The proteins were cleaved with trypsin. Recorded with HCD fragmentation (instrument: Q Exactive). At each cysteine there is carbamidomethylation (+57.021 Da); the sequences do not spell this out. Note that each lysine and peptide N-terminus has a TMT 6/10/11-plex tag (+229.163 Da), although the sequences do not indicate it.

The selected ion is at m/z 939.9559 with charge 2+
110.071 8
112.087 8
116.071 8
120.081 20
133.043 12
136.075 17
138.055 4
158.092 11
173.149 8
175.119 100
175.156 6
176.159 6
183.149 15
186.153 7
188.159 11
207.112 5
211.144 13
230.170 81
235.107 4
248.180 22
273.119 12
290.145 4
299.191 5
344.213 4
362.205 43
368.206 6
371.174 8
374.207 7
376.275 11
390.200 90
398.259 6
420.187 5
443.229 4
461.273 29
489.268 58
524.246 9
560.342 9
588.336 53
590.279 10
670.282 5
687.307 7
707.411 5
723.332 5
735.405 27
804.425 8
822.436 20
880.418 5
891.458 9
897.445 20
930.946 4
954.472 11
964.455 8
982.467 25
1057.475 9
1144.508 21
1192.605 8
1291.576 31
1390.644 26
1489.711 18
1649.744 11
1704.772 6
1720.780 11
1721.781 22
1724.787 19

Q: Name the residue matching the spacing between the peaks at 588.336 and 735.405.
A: With a residue mass of 147.068, phenylalanine (F) matches the gap of 147.069.

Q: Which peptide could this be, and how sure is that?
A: CVVFSCPLYSFDR
Confidence: 99%

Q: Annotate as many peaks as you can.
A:
175.119	y1
390.200	b1
230.170	tag ion
489.268	b2
588.336	b3
362.205	a1
1291.576	y10
461.273	a2
735.405	b4
1390.644	y11
982.467	b6
1144.508	y9
897.445	y7
822.436	b5
120.081	imm. F
1489.711	y12
136.075	imm. Y
183.149	int(PL-CO)
211.144	int(PL)
133.043	imm. C(cam)
273.119	y2-NH3
158.092	y1-NH3
954.472	a6
560.342	a3
1057.475	y8
524.246	y4
371.174	int(CPL)
1192.605	b8
964.455	b6-H2O
112.087	imm. R-NH3
804.425	b5-H2O
374.207	int(PLY)
687.307	y5
420.187	y3-NH3
707.411	a4
880.418	y7-NH3
723.332	int(PLYSFD)
670.282	y5-NH3
207.112	int(FS-CO)
290.145	y2
235.107	int(FS)
930.946	precursor-H2O++

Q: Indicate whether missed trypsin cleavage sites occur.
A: Zero.